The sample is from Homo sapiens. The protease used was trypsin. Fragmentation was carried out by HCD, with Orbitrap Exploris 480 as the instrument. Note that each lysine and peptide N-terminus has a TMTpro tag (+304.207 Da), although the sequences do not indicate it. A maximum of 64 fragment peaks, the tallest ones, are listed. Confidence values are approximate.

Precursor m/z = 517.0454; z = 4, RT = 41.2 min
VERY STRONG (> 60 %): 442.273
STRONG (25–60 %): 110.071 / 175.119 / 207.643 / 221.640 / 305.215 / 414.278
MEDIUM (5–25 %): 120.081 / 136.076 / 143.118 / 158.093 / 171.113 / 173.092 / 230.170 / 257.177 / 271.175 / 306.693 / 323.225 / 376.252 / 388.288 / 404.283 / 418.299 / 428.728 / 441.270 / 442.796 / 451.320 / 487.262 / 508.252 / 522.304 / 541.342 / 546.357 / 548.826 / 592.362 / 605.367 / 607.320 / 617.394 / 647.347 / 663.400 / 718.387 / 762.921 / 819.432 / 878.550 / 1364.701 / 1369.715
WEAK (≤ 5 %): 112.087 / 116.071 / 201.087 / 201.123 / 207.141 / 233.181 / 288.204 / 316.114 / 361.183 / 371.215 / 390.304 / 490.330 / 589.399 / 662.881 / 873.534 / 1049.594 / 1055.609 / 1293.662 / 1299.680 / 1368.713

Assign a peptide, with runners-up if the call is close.
1. HVAEDLGKVFGER 0.99

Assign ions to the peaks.
175.12 is y1; 361.18 is y3; 508.25 is y4; 607.32 is y5; 548.83 is y7++; 605.37 is y8++; 662.88 is y9++; 762.92 is y11++; 442.27 is b1; 221.64 is b1++; 541.34 is b2; 271.18 is b2++; 306.69 is b3++; 371.22 is b4++; 428.73 is b5++; 158.09 is y1-NH3; 414.28 is a1; 143.12 is int(VA-CO); 171.11 is int(VA); 173.09 is int(AE-CO); 201.09 is int(AE); 316.11 is int(AED); 490.33 is int(GK); 589.40 is int(GKV); 110.07 is imm H; 112.09 is imm R-NH3; 120.08 is imm F; 305.22 is intact tag

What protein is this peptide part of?
Trifunctional enzyme subunit alpha, mitochondrial (HADHA, P40939), residues 598 to 610.

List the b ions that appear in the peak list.
b1, b2, b3, b4 and b5.